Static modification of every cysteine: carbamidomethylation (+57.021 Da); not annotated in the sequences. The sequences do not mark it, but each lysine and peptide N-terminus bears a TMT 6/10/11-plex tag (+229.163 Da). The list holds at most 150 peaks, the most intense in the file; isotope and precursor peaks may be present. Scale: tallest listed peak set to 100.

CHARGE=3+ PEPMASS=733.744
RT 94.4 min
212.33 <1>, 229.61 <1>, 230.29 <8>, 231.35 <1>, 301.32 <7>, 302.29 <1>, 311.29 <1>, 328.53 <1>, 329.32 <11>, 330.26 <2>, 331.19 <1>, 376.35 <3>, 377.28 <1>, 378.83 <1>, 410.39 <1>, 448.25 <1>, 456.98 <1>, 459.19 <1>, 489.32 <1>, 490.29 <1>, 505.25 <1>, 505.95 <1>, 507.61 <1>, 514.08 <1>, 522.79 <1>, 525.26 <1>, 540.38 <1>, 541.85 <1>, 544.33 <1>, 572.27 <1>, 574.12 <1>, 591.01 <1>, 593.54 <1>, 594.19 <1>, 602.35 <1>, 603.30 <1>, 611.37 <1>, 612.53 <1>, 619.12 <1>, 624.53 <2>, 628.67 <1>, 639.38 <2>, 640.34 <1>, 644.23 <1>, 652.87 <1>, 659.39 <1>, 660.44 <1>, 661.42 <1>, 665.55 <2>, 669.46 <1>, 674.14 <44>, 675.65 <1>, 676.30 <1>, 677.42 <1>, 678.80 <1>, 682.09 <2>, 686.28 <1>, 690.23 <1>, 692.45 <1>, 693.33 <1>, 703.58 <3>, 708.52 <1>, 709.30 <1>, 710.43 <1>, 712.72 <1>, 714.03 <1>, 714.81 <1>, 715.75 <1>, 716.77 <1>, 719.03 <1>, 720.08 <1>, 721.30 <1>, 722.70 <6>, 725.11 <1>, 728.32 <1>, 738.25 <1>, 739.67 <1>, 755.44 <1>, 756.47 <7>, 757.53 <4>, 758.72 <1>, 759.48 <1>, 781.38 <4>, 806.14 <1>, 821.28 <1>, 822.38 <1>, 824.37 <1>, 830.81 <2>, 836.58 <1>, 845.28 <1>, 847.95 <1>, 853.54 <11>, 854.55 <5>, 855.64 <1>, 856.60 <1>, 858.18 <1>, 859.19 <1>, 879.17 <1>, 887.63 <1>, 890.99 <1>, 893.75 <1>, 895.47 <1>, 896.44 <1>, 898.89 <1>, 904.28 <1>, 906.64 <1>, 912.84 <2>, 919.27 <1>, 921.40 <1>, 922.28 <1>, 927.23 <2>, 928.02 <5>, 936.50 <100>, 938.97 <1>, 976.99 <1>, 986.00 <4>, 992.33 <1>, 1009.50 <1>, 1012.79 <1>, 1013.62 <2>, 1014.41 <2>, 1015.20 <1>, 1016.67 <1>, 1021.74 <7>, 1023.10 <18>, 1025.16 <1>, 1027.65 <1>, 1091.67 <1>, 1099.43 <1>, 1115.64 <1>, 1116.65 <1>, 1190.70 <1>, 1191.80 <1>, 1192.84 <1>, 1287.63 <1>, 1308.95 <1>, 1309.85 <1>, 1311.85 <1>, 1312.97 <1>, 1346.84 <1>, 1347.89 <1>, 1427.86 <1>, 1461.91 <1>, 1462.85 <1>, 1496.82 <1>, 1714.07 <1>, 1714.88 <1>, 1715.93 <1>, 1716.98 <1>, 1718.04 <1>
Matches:
  VPNVVDCCNRPGLLK | secure
Modified residues: only the fixed ones
Molecular formula: C89[13C]8H165N25[15N]2O26S2
Matched intensity: 32%
Bond coverage: 6 of 14
From protein: Dynein heavy chain 17 (PAPYR_7802, A0ABQ8UEL3)
Species: Paratrimastix pyriformis
Residues the ladder does not order: P2-N3, V5-D6, C7-R10, P11-L14
Peak identities: 376.35 y1 +K; 756.47 y5; 674.14 y9^2; 781.38 y11^2 +VD; 830.81 y12^2 +V; 624.53 y14^3 +PN; 329.32 b1 +V; 639.38 b4 +PNV; 853.54 b6 +VD; 927.23 y14-H2O^2; 301.32 a1; 377.28 y1 13C; 640.34 b4 13C; 757.53 y5 13C; 854.55 b6 13C

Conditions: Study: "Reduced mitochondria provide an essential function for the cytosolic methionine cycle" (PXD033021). The sample was taken from Paratrimastix pyriformis. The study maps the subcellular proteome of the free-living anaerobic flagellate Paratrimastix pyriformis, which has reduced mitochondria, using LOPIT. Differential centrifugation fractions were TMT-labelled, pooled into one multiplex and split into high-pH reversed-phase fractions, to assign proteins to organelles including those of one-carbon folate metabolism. The sample: material: cells; tmt channels: differential centrifugation subcellular fractions (LOPIT). Peptides were produced with trypsin as the protease. Instrument: Orbitrap Fusion; fragmentation: CID. Low-resolution MS/MS; allow 0.5 m/z on fragment masses.